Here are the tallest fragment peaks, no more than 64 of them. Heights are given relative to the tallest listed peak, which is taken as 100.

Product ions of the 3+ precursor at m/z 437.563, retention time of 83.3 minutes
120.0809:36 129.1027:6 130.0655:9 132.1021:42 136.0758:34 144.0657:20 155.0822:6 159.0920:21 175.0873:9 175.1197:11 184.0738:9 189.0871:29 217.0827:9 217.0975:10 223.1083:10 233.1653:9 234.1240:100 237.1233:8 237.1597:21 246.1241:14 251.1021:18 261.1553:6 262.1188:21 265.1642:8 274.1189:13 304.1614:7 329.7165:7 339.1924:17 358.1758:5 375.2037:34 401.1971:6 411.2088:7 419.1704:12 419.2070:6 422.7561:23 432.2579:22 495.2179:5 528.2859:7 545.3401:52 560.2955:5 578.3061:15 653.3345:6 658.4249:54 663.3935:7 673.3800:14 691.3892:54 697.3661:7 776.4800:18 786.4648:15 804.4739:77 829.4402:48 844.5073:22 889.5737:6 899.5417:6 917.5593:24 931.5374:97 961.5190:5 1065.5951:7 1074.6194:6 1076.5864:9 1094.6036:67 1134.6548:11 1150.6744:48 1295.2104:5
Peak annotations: Y immonium (136.0758) | W immonium (159.0920) | y1 (175.1197) | a2 (189.0871) | b2 (217.0827) | y2 (304.1614) | y5^2 (329.7165) | y6^2 (422.7561) | y3 (432.2579) | y4 (545.3401) | y5 (658.4249) | y6 (844.5073) | y7 (931.5374) | y8-H2O (1076.5864) | y8 (1094.6036)
Suggested sequence: DTYSWLLKER (0.99)
Modified residues: none
Elemental formula: C60H91N15O18
Monoisotopic mass: 1309.6667 Da
Backbone bonds with an ion: 8 of 9
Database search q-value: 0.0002
Neutral mass: 1309.667 Da
Residues the ladder does not order: D1-T2

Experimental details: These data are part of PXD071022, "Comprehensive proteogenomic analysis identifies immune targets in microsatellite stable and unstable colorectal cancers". The sample originates from Homo sapiens. Experimental condition: material: primary tumor tissue (colon); clinical group: colorectal adenocarcinoma; extract: HLA class I peptides (W6/32 immunoprecipitation). The peptides were not produced by a protease digestion step. Instrument | Orbitrap Ascend.